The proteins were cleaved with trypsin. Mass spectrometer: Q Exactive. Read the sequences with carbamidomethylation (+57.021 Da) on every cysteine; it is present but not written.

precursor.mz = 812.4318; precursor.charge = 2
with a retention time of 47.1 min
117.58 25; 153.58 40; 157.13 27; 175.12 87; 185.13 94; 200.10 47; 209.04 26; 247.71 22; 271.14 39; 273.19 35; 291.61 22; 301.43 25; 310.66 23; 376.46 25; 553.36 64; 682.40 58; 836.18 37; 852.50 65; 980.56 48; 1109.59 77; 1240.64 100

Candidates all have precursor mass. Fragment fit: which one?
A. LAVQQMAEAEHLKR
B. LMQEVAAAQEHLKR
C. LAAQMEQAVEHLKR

Option C.

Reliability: 99%
Annotation: 157.13 is a2, 175.12 is y1, 185.13 is b2, 200.10 is internal AQ, 271.14 is internal AAQ, 553.36 is y4, 682.40 is y5, 852.50 is y7, 980.56 is y8, 1109.59 is y9, 1240.64 is y10